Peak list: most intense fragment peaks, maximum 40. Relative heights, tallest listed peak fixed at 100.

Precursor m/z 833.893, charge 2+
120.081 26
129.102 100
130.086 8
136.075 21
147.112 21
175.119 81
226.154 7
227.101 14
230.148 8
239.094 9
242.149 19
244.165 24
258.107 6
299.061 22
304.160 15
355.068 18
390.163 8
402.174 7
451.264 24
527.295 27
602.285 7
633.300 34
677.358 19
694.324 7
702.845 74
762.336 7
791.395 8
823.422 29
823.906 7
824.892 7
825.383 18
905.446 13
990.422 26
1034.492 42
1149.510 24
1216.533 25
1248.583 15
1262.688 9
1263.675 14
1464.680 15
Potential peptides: {"FDRVDENNPEYLR": "99%"}
Intensity explained: 58%; Backbone bonds with an ion: 9 of 12; Protein match: Alpha-adducin (ADD1, P35611); Location: 25-37; Organism: Homo sapiens; Neutral mass: 1665.771 Da
Annotation: 120.081 -> Imm-F | 136.075 -> Imm-Y | 175.119 -> y1 | 227.101 -> int PE | 390.163 -> int PEY | 402.174 -> b3-NH3 | 451.264 -> y3 | 633.300 -> b5 | 677.358 -> y5 | 694.324 -> y11-NH3++ | 702.845 -> y11++ | 762.336 -> b6 | 791.395 -> y6 | 824.892 -> prec-H2O++ | 825.383 -> prec-NH3++ | 905.446 -> y7 | 990.422 -> b8 | 1034.492 -> y8 | 1149.510 -> y9 | 1216.533 -> b10 | 1248.583 -> y10

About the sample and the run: Organism(s): Homo sapiens. Conditions of this sample: clinical group: rheumatoid arthritis; material: CD4+ T cells; treatment: tocilizumab; time: 4 months; method: LC-MS/MS Q Exactive. Ions fragmented via HCD.